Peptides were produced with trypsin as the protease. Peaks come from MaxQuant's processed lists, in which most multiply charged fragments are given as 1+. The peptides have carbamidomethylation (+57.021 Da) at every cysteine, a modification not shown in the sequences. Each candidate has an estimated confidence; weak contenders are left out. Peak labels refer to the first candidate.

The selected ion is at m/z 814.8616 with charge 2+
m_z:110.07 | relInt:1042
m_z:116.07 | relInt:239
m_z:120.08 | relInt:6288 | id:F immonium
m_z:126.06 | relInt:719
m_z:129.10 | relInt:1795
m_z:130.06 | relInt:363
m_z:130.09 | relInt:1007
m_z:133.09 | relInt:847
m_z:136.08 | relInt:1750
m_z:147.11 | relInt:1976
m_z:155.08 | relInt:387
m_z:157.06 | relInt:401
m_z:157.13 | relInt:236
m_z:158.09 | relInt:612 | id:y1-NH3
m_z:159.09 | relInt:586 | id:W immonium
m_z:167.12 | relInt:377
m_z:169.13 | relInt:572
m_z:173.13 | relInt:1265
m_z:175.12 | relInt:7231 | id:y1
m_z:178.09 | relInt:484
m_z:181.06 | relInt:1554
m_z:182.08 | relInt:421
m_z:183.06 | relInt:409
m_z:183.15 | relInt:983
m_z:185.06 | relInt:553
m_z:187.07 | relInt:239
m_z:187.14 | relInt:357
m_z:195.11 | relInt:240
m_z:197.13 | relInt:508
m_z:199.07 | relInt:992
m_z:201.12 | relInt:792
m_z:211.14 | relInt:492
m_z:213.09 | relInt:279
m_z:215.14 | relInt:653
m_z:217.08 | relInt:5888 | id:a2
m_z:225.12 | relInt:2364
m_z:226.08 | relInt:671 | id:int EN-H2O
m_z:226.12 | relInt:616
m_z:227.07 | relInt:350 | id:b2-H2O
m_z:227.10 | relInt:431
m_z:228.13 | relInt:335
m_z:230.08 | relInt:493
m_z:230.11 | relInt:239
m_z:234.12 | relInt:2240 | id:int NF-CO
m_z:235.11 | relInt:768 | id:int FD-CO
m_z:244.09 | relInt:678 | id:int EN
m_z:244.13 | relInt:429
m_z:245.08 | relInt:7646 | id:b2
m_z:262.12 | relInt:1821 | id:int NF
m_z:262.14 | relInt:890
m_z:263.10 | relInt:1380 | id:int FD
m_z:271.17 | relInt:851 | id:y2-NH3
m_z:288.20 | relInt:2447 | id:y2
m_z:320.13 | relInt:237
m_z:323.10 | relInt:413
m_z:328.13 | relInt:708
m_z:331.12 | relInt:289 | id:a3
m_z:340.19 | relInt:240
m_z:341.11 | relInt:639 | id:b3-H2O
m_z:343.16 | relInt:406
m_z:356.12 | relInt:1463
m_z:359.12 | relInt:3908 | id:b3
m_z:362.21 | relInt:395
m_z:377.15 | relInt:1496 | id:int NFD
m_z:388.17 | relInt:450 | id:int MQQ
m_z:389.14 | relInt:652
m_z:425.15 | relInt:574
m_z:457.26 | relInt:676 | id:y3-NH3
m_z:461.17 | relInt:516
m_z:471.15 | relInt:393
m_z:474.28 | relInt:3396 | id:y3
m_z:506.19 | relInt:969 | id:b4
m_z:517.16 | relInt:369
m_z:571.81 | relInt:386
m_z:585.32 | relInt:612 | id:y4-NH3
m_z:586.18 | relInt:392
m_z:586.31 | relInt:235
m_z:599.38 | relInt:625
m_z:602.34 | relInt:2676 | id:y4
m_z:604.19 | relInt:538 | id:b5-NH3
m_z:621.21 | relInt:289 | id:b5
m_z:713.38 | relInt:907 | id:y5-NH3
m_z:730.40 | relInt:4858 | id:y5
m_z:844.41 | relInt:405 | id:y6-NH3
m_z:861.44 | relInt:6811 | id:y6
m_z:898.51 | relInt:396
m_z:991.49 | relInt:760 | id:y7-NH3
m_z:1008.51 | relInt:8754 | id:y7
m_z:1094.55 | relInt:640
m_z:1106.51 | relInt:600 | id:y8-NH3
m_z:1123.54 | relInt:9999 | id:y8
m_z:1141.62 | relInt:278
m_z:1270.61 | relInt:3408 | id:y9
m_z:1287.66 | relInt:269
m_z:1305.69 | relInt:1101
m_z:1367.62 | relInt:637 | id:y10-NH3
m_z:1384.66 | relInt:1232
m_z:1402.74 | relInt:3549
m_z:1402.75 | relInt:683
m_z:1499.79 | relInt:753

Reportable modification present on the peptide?
Nope.

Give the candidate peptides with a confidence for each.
{"DENFDFMQQWIR": "almost certain"}